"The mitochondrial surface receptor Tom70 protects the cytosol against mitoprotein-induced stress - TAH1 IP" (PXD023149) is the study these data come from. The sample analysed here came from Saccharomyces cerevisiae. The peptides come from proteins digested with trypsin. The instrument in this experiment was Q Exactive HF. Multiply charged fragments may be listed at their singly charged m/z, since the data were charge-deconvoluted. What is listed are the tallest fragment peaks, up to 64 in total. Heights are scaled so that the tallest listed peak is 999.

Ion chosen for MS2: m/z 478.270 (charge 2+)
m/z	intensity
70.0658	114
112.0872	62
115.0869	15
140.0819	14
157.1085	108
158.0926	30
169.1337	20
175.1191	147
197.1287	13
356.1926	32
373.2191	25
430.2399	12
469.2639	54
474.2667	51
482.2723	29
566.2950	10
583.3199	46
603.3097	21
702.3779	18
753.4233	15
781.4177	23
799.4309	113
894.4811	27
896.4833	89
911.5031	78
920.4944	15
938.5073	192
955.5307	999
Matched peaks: {"y1": 175.12, "y5": 702.38, "y6": 799.43, "b6": 781.42, "y1-H2O": 157.11, "y1-NH3": 158.09, "a6": 753.42, "prec-H2O(2+)": 469.26, "prec": 955.53, "imm. P": 70.07, "imm. R-NH3": 112.09}
Candidate peptides:
#1 RPRFHSR (prob. 0.95)
Share of listed intensity explained: 71%
Cleavages seen: 3 of 6
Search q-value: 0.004
From protein: Protein SCD6 (SCD6, P45978)
Protein's organism: Saccharomyces cerevisiae
Order taken from the database: R3-S6